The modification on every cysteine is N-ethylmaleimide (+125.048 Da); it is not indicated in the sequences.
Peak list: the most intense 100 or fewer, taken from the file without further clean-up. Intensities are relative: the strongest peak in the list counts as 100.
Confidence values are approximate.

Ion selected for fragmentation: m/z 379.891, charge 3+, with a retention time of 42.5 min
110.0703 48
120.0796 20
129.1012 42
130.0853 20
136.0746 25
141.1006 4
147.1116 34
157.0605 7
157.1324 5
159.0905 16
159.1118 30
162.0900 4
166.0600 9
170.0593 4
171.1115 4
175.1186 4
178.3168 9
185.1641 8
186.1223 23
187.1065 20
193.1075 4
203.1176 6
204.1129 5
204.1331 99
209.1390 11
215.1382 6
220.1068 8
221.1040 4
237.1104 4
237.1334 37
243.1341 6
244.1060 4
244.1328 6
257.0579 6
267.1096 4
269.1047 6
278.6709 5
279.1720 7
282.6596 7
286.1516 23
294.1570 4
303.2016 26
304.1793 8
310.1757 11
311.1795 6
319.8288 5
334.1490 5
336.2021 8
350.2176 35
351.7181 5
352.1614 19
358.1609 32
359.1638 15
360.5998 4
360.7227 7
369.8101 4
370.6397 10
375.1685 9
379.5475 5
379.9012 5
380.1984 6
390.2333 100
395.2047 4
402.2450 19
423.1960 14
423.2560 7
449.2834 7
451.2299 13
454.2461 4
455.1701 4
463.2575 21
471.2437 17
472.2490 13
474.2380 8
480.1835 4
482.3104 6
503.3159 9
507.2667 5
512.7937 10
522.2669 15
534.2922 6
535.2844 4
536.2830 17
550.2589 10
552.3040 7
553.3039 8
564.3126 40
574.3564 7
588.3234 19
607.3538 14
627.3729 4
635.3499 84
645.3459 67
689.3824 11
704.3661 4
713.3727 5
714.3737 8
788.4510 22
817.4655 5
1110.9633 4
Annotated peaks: imm(H) = 110.0703 | y1-H2O = 129.1012 | y1-NH3 = 130.0853 | y1 = 147.1116 | a2 = 185.1641 | y2-H2O = 186.1223 | y2-NH3 = 187.1065 | y2 = 204.1331 | VH-CO internal = 209.1390 | VH internal = 237.1334 | y6-H2O++ = 278.6709 | y6-NH3++ = 279.1720 | b5++ = 282.6596 | y3 = 303.2016 | VHV internal = 336.2021 | b3 = 350.2176 | HVD internal = 352.1614 | y4 = 390.2333 | HVDA internal = 423.1960 | b4 = 449.2834 | VHVD internal = 451.2299 | y9-H2O++ = 454.2461 | y9++ = 463.2575 | y5 = 503.3159 | y10++ = 512.7937 | b5 = 564.3126 | y6 = 574.3564 | a6 = 607.3538 | b6 = 635.3499 | y7 = 689.3824 | y8 = 788.4510 | b8-H2O = 817.4655
Rank 1: IVHVDAISVGK (confidence 99%)
Calculated mass: 1136.6554 Da
Backbone bonds with an ion: 10 of 10
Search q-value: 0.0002
Neutral mass: 1136.651 Da
Stretches of unproven order: none

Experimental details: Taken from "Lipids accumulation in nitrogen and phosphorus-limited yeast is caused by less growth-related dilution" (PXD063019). Species listed for the study: Yarrowia lipolytica and Rhodotorula toruloides. enzyme=trypsin. MS2 fragmentation method: HCD.